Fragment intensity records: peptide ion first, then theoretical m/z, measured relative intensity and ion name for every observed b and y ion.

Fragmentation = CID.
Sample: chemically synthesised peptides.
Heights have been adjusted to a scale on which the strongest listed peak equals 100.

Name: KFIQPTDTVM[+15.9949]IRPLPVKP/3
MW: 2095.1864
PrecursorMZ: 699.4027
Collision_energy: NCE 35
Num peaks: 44
244.1656 1 y2
259.1603 1 b4^2
276.1707 1 b2
277.1891 1 y5^2
343.2340 1 y3
358.2105 1 b6^2
389.2547 1 b3
440.2867 1 y4
460.3080 1 y8^2
466.2478 1 b8^2
515.7820 1 b9^2
517.3133 1 b4
553.3708 2 y5
583.3599 2 y10^2
589.2997 1 b10^2
614.3661 1 b5
633.8838 6 y11^2
645.8417 6 b11^2
650.4236 2 y6
691.3972 2 y12^2
715.4138 1 b6
723.8923 2 b12^2
772.4187 1 b13^2
790.4474 9 y14^2
806.5247 1 y7
828.9608 13 b14^2
830.4407 4 b7
854.4767 2 y15^2
877.4871 2 b15^2
911.0188 4 y16^2
919.6088 1 y8
927.0213 100 b16^2
931.4883 2 b8
984.5530 9 y17^2
991.0688 52 b17^2
1030.5568 1 b9
1066.6442 1 y9
1177.5922 1 b10
1266.7603 1 y11
1290.6763 1 b11
1446.7773 1 b12
1482.8348 1 y13
1579.8876 1 y14
1656.9142 1 b14

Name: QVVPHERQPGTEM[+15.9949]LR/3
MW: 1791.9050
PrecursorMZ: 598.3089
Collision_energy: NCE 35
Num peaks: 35
175.1190 1 y1
218.1228 1 y3^2
228.1343 3 b2
281.1608 1 b5^2
288.2030 1 y2
327.2027 5 b3
333.1680 1 y5^2
345.6821 1 b6^2
361.6787 1 y6^2
410.2051 5 y7^2
423.7327 1 b7^2
424.2554 1 b4
435.2384 1 y3
474.2344 1 y8^2
487.7620 4 b8^2
536.2883 2 b9^2
552.2849 13 y9^2
561.3143 2 b5
564.2810 3 y4
564.7991 3 b10^2
616.8062 9 y10^2
665.3287 2 y5
685.3357 5 y11^2
690.3569 1 b6
722.3502 2 y6
733.8621 100 y12^2
753.3619 1 b13^2
783.3963 43 y13^2
819.4029 9 y7
832.9305 1 y14^2
846.4581 1 b7
947.4615 1 y8
974.5167 1 b8
1071.5695 1 b9
1232.6052 1 y10

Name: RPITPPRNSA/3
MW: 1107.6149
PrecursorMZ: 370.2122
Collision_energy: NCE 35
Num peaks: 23
177.0870 1 y2
184.1263 1 b3^2
224.1192 1 y4^2
234.6501 15 b4^2
254.1611 16 b2
272.6455 1 y5^2
283.1765 4 b5^2
291.1299 1 y3
321.1719 100 y6^2
331.7029 2 b6^2
367.2452 1 b3
371.6957 1 y7^2
409.7534 1 b7^2
428.2378 11 y8^2
447.2310 1 y4
466.7749 2 b8^2
468.2929 45 b4
476.7642 1 y9^2
510.2909 11 b9^2
544.2838 23 y5
641.3365 19 y6
662.3984 1 b6
742.3842 1 y7

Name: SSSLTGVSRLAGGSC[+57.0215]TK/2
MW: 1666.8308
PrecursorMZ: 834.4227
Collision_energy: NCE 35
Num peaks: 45
248.1605 3 y2
262.1034 2 b3
375.1874 2 b4
397.1973 1 y8^2
408.1911 14 y3
438.2327 2 b9^2
475.2478 2 y9^2
476.2351 3 b5
494.7747 1 b10^2
495.2232 12 y4
518.7639 2 y10^2
530.2933 1 b11^2
533.2566 2 b6
552.2446 20 y5
568.2980 5 y11^2
587.3148 5 b13^2
596.8088 19 y12^2
609.2661 77 y6
630.8307 3 b14^2
632.3250 5 b7
647.3326 28 y13^2
680.3032 34 y7
703.8746 25 y14^2
710.8461 5 b15^2
719.3570 9 b8
747.3907 58 y15^2
761.3699 6 b16^2
790.9067 17 y16^2
793.3873 33 y8
875.4581 31 b9
949.4884 19 y9
988.5422 25 b10
1036.5204 65 y10
1059.5793 100 b11
1116.6007 30 b12
1135.5889 17 y11
1173.6222 20 b13
1192.6102 49 y12
1260.6543 22 b14
1293.6580 37 y13
1406.7421 2 y14
1420.6849 18 b15
1493.7740 6 y15
1521.7325 14 b16
1580.8060 1 y16

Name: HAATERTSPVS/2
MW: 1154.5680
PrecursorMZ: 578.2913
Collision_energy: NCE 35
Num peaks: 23
205.1183 1 y2
209.1033 40 b2
280.1404 5 b3
302.1711 9 y3
333.6695 1 b6^2
381.1881 3 b4
389.2031 1 y4
427.7094 4 b8^2
474.2433 1 y9^2
476.2358 10 b9^2
490.2508 1 y5
510.2307 3 b5
525.7700 100 b10^2
646.3519 5 y6
666.3318 2 b6
767.3795 3 b7
775.3945 6 y7
854.4115 16 b8
876.4421 23 y8
947.4792 80 y9
951.4643 1 b9
1018.5164 28 y10
1050.5327 1 b10

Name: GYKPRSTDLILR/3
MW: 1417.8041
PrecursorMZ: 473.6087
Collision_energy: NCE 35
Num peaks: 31
175.0972 4 b3^2
175.1190 4 y1
201.1472 2 y3^2
221.0921 2 b2
257.6892 2 y4^2
288.2030 6 y2
301.6741 2 b5^2
315.2027 1 y5^2
345.1901 5 b6^2
349.1870 1 b3
365.7265 1 y6^2
395.7140 5 b7^2
401.2871 8 y3
409.2425 11 y7^2
446.2398 5 b4
453.2274 21 b8^2
487.2931 1 y8^2
509.7694 2 b9^2
514.3712 21 y4
535.8195 100 y9^2
566.3115 10 b10^2
599.8669 57 y10^2
602.3409 3 b5
622.8535 5 b11^2
629.3981 3 y5
681.3986 4 y11^2
689.3729 1 b6
730.4457 1 y6
790.4206 1 b7
817.4778 2 y7
1018.5316 1 b9

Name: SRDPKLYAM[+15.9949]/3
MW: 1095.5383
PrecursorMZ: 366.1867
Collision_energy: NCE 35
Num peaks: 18
166.0532 21 y1
180.0873 1 b3^2
237.0903 7 y2
244.1404 1 b2
292.6612 2 b5^2
321.1700 1 y5^2
349.2032 3 b6^2
359.1674 90 b3
400.1537 2 y3
427.2098 1 y7^2
430.7349 11 b7^2
456.2201 1 b4
466.2534 100 b8^2
505.2604 1 y8^2
513.2377 6 y4
584.3151 1 b5
641.3327 3 y5
697.3992 1 b6

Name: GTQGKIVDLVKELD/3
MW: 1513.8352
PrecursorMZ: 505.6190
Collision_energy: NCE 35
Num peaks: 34
159.0764 2 b2
247.1288 9 y2
287.1350 2 b3
293.1714 1 b6^2
302.1711 6 y5^2
342.7056 13 b7^2
344.1565 2 b4
358.7131 10 y6^2
376.1714 4 y3
400.2191 15 b8^2
416.2266 11 y7^2
456.7611 43 b9^2
465.7608 7 y8^2
472.2514 11 b5
504.2664 1 y4
522.3028 1 y9^2
570.3428 3 b11^2
585.3355 8 b6
586.3503 6 y10^2
603.3348 40 y5
614.8610 44 y11^2
634.8641 23 b12^2
678.8903 52 y12^2
684.4039 12 b7
691.4061 100 b13^2
716.4189 10 y6
729.4141 3 y13^2
799.4308 10 b8
831.4458 13 y7
912.5149 7 b9
930.5142 1 y8
1011.5833 2 b10
1139.6783 1 b11
1228.7147 1 y11

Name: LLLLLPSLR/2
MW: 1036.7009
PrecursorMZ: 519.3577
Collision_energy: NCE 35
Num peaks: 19
175.1190 1 y1
227.1754 32 b2
288.2030 1 y2
293.1896 1 y5^2
340.2595 28 b3
349.7316 1 y6^2
375.2350 1 y3
406.2737 15 y7^2
453.3435 40 b4
462.8157 2 y8^2
472.2878 100 y4
566.4276 73 b5
585.3719 58 y5
663.4803 1 b6
698.4559 40 y6
750.5124 1 b7
811.5400 67 y7
863.5964 1 b8
924.6241 1 y8

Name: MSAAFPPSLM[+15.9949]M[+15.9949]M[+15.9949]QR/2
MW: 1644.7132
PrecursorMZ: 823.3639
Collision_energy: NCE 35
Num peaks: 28
290.1169 2 b3
303.1775 1 y2
361.1540 3 b4
450.2129 1 y3
508.2224 14 b5
521.2299 1 y8^2
569.7563 92 y9^2
597.2484 2 y4
605.2752 5 b6
643.2905 12 y10^2
678.8091 4 y11^2
702.3279 2 b7
714.3276 9 y12^2
744.2838 4 y5
757.8436 3 y13^2
789.3600 3 b8
857.3678 2 y6
902.4440 3 b9
944.3998 2 y7
1041.4526 9 y8
1049.4795 1 b10
1138.5054 100 y9
1196.5149 1 b11
1285.5737 4 y10
1343.5503 1 b12
1356.6108 1 y11
1427.6479 1 y12
1471.6089 1 b13

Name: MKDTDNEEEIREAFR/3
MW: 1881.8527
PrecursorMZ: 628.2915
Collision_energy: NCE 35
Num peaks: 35
260.1427 3 b2
322.1874 1 y2
353.1472 1 b6^2
375.1697 2 b3
393.2245 1 y3
396.2298 9 y6^2
417.6685 1 b7^2
460.7511 2 y7^2
476.2173 1 b4
482.1898 1 b8^2
522.2671 1 y4
525.2723 3 y8^2
546.7111 1 b9^2
589.7936 1 y9^2
591.2443 6 b5
603.2532 1 b10^2
646.8151 19 y10^2
681.3037 1 b11^2
704.3286 6 y11^2
705.2872 1 b6
745.8250 1 b12^2
754.8524 21 y12^2
781.3436 1 b13^2
791.4523 1 y6
812.3659 100 y13^2
834.3298 1 b7
854.8778 1 b14^2
876.4134 13 y14^2
920.4948 1 y7
963.3724 1 b8
1049.5375 1 y8
1092.4150 2 b9
1205.4990 1 b10
1292.6229 1 y10
1508.6976 1 y12

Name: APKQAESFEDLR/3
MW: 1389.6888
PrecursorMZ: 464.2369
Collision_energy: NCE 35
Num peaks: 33
169.0972 4 b2
175.1190 13 y1
202.1186 1 y3^2
213.1290 3 b4^2
248.6475 2 b5^2
266.6399 3 y4^2
288.2030 75 y2
297.1921 2 b3
313.1689 36 b6^2
340.1741 36 y5^2
356.6848 32 b7^2
383.6901 41 y6^2
403.2299 35 y3
425.2507 8 b4
430.2191 32 b8^2
448.2114 10 y7^2
483.7300 3 y8^2
494.7404 8 b9^2
496.2878 12 b5
532.2725 93 y4
547.7593 4 y9^2
552.2538 100 b10^2
608.7958 5 b11^2
611.8068 25 y10^2
625.3304 34 b6
660.3331 21 y11^2
679.3409 33 y5
712.3624 23 b7
766.3730 34 y6
859.4308 4 b8
895.4156 1 y7
988.4734 1 b9
1103.5004 1 b10